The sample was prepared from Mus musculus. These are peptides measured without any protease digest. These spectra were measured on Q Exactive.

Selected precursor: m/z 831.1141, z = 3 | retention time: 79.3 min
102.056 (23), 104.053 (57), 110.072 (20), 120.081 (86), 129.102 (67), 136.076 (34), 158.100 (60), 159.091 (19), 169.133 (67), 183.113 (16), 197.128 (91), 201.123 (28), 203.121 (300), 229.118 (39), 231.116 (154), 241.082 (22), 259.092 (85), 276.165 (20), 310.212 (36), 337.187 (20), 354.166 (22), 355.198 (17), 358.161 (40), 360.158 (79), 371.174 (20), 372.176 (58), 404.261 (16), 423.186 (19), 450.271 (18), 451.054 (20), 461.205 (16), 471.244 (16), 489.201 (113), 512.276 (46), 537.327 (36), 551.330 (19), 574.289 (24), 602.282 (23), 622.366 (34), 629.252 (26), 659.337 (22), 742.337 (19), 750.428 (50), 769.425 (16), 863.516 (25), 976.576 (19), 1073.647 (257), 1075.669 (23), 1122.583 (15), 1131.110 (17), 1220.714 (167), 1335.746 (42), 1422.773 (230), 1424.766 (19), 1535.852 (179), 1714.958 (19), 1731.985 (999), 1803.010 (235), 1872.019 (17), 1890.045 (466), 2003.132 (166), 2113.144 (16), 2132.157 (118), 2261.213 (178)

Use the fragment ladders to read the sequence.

The neutral mass is 2490.320 Da for the 3+ precursor at m/z 831.1141.

The y ladder begins at 19.018 (water plus a proton) and is read from the C-terminus:
y2 276.165: +257.147 = a gap that could be E + K, or R + T
y3 404.261: +128.096 = K
y4 551.330: +147.069 = F
y5 622.366: +71.036 = A
y6 750.428: +128.062 = Q
y7 863.516: +113.088 = L/I
y9 1073.647: +210.131 = a gap that could be L/I + P
y10 1220.714: +147.067 = F
y11 1335.746: +115.032 = D
y12 1422.773: +87.027 = S
y13 1535.852: +113.079 = L/I
y15 1731.985: +196.133 = a gap that could be P + V
y16 1803.010: +71.025 = A
y17 1890.045: +87.035 = S
y18 2003.132: +113.087 = L/I
y19 2132.157: +129.025 = E
y20 2261.213: +129.056 = E
Gap between the last y ion and the whole peptide (MH+): 230.11 = a gap that could be M + V

b ladder, read from the N-terminal end, beginning with a proton (1.007):
b2 231.116: +230.109 = a gap that could be E + T, or M + V
b3 360.158: +129.042 = E
b4 489.201: +129.043 = E
b5 602.282: +113.081 = L/I

Reading, N- to C-terminus: [230.109]EELSA[196.133]LSDF[210.131]LQAFK[257.147] (unresolved stretches are given as masses). Any L could be I.

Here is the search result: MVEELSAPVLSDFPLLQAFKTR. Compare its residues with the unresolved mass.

Gap 230.109 -> MV (230.109)
Gap 196.133 -> PV (196.121)
Gap 210.131 -> PL (210.137)
Gap 257.147 -> TR (257.149)
The peptide's calculated mass is 2490.319 Da.

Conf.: confident
Peaks accounted for: y2 276.165, y3 404.261, y4 551.330, y5 622.366, y6 750.428, y7 863.516, y9 1073.647, y9++ 537.327, y10 1220.714, y11 1335.746, y12 1422.773, y13 1535.852, y15 1731.985, y16 1803.010, y17 1890.045, y18 2003.132, y19 2132.157, y20 2261.213, y20++ 1131.110, b2 231.116, b3 360.158, b4 489.201, b5 602.282, y15-NH3 1714.958, y17-H2O 1872.019, b7-H2O 742.337, a2 203.121, a4 461.205, a5 574.289, int. PV-CO 169.133, int. LS-H2O 183.113, int. PV 197.128, int. LS 201.123, int. VE 229.118, int. EE-H2O 241.082, int. EE 259.092, int. PVL 310.212, int. EEL-H2O 354.166, int. SAPV 355.198, int. VEE 358.161, int. EEL 372.176, int. VEEL 471.244, int. PVLSDF 659.337, immonium E 102.056, immonium M 104.053, immonium F 120.081